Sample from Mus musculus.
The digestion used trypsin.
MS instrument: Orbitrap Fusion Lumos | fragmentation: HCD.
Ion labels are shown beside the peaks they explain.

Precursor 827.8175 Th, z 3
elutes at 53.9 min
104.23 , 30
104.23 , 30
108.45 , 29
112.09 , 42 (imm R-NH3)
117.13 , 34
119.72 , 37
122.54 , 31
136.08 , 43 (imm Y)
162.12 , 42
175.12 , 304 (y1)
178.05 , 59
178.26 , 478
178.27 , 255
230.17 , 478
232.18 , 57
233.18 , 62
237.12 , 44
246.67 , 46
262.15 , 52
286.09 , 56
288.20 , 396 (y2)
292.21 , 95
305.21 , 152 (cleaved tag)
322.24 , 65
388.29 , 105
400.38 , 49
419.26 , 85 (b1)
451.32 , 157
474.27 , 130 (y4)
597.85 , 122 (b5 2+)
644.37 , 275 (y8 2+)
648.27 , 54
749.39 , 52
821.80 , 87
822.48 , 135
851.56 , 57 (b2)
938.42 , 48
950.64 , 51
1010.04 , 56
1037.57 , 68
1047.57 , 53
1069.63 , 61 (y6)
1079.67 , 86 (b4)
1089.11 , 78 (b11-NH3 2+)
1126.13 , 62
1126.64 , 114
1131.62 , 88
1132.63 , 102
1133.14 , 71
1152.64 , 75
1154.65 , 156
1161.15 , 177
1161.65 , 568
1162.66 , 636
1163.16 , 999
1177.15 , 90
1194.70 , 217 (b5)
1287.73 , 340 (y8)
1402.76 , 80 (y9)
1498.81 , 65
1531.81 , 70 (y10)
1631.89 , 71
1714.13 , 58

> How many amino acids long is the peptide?
Residues: 13.

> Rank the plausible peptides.
[+304.2071]-NK[+304.2071]VEDAFYK[+304.2071]GELR
Conf.: near certain, 99%
Other contenders: none found

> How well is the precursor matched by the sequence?
Theoretical m/z = 827.8142, thus error = +3.9 ppm.

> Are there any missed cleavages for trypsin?
2 left uncut: after K2 and K9.

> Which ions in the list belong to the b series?
b1, b2, b4 and b5.